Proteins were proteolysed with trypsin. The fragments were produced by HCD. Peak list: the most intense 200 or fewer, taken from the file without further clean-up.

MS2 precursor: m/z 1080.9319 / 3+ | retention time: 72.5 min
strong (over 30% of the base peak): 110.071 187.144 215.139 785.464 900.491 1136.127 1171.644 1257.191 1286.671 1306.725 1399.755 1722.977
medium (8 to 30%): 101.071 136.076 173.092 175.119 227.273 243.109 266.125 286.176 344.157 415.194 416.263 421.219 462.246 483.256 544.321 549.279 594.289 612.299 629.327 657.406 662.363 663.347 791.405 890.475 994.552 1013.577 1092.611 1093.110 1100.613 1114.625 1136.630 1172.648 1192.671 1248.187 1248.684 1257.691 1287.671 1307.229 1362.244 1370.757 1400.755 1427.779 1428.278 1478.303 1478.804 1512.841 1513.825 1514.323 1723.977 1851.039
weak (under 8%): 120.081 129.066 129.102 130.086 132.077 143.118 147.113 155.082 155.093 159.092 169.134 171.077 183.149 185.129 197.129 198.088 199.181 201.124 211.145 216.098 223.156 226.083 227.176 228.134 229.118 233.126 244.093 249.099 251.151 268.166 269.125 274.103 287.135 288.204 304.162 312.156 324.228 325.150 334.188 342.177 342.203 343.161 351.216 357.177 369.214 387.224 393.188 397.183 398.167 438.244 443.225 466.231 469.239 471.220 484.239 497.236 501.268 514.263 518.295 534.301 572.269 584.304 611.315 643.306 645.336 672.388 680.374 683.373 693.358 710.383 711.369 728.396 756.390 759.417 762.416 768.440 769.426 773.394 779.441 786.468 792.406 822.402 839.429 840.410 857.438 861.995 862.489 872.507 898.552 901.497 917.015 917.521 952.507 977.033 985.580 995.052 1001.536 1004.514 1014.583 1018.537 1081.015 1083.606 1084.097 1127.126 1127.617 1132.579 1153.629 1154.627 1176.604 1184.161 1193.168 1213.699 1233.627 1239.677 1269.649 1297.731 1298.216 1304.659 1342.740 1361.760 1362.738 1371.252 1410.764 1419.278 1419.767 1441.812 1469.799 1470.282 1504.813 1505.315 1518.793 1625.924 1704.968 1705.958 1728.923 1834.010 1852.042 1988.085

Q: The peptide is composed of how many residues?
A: Number of residues: 29.

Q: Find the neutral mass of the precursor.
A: Using (m/z − 1.00728) × 3, the mass is 3239.774 Da.

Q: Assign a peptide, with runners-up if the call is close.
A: TLATNQVEISPVHQPLLLDGTLDQLQQLR (prob. 99%)

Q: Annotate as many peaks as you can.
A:
175.119 y1
288.204 y2
416.263 y3
544.321 y4
657.406 y5
785.464 y6
900.491 y7
1013.577 y8
1114.625 y9
1171.644 y10
1286.671 y11
1399.755 y12
1512.841 y13
1625.924 y14
1722.977 y15
861.995 y15^2+
1851.039 y16
1988.085 y17
994.552 y17^2+
1092.611 y19^2+
1136.127 y20^2+
1192.671 y21^2+
1257.191 y22^2+
1306.725 y23^2+
1370.757 y24^2+
1427.779 y25^2+
1478.303 y26^2+
1513.825 y27^2+
215.139 b2
286.176 b3
387.224 b4
501.268 b5
629.327 b6
728.396 b7
857.438 b8
1518.793 b14
1728.923 b16
768.440 y6-NH3
1153.629 y10-H2O
1269.649 y11-NH3
1704.968 y15-H2O
1834.010 y16-NH3
917.015 y16-H2O^2+
1083.606 y19-H2O^2+
1084.097 y19-NH3^2+
1127.126 y20-H2O^2+
1184.161 y21-NH3^2+
1248.187 y22-H2O^2+
1297.731 y23-H2O^2+
1298.216 y23-NH3^2+
1361.760 y24-H2O^2+
1362.244 y24-NH3^2+
1469.799 y26-NH3^2+
1504.813 y27-H2O^2+
197.129 b2-H2O
268.166 b3-H2O
369.214 b4-H2O
483.256 b5-H2O
484.239 b5-NH3
611.315 b6-H2O
612.299 b6-NH3
710.383 b7-H2O
711.369 b7-NH3
839.429 b8-H2O
840.410 b8-NH3
952.507 b9-H2O
187.144 a2
155.082 internal AT-H2O
173.092 internal AT
183.149 internal PL-CO
185.129 internal LA
198.088 internal TN-H2O
199.181 internal LL-CO
201.124 internal IS
211.145 internal PL
216.098 internal TN
227.176 internal LL
228.134 internal QV
229.118 internal VE
243.109 internal NQ
244.093 internal DQ
266.125 internal HQ
269.125 internal ATN-H2O
274.103 internal DGT
287.135 internal ATN
324.228 internal PLL
334.188 internal PVH
342.177 internal NQV
342.203 internal VEI
344.157 internal TNQ
357.177 internal QVE
415.194 internal ATNQ
421.219 internal SPVH
443.225 internal TNQV
462.246 internal PVHQ
471.220 internal NQVE
672.388 internal PVHQPL
101.071 Imm-Q
110.071 Imm-H
786.468 y6 13C
862.489 y15^2+ 13C
901.497 y7 13C
917.521 y16-H2O^2+ 13C
995.052 y17^2+ 13C
1014.583 y8 13C
1093.110 y19^2+ 13C
1136.630 y20^2+ 13C
1154.627 y10-H2O 13C
1172.648 y10 13C
1193.168 y21^2+ 13C
1248.684 y22-H2O^2+ 13C
1257.691 y22^2+ 13C
1287.671 y11 13C
1307.229 y23^2+ 13C
1362.738 y24-NH3^2+ 13C
1371.252 y24^2+ 13C
1400.755 y12 13C
1428.278 y25^2+ 13C
1478.804 y26^2+ 13C
1505.315 y27-H2O^2+ 13C
1514.323 y27^2+ 13C
1705.958 y15-H2O 13C
1723.977 y15 13C
1852.042 y16 13C

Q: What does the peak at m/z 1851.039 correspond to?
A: The ion at m/z 1851.039 is y16, corresponding to the last 16 residues (QPLLLDGTLDQLQQLR), charge 1+.

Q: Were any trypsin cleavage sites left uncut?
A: Missed cleavages: none.